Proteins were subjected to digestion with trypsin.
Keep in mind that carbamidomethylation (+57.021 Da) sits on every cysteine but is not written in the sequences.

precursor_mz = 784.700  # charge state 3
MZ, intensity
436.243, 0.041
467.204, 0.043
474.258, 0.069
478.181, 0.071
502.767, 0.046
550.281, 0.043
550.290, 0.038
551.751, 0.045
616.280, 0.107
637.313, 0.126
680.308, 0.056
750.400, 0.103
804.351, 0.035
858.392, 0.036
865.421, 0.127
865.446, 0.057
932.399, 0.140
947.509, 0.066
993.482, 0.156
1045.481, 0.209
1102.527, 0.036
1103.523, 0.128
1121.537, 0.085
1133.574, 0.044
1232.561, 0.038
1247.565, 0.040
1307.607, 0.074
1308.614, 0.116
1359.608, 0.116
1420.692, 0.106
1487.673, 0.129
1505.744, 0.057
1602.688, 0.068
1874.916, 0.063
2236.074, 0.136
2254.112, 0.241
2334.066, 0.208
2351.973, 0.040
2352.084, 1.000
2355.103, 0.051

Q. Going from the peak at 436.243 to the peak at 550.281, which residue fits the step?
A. A residue mass of 114.043, that of asparagine (N), matches the observed gap of 114.038.

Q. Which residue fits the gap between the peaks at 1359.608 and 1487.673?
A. A residue mass of 128.059, that of glutamine (Q), matches the observed gap of 128.065.

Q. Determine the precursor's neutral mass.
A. 2351.078 Da; that is (m/z − 1.00728) times 3.

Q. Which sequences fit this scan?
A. S[Phospho]PGRPTQGALGEQQDLSNTTSK (98%)

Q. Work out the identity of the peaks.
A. 436.243 = y4 | 474.258 = b10-98^2 | 478.181 = b4 | 502.767 = b11-98^2 | 550.281 = y5 | 551.751 = b11^2 | 616.280 = b12^2 | 637.313 = y6 | 680.308 = b13^2 | 750.400 = y7 | 804.351 = b7 | 858.392 = b16^2 | 865.421 = y8 | 932.399 = b9 | 947.509 = b10-98 | 993.482 = y9 | 1045.481 = b10 | 1103.523 = y10-18 | 1121.537 = y10 | 1133.574 = b12-98 | 1232.561 = y11-18 | 1307.607 = y12 | 1308.614 = y12 isotope | 1359.608 = b13 | 1420.692 = y13 | 1487.673 = b14 | 1602.688 = b15 | 1874.916 = y18 | 2352.084 = precursor

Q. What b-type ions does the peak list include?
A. b4, b7, b9, b10, b11, b12, b13, b14, b15 and b16.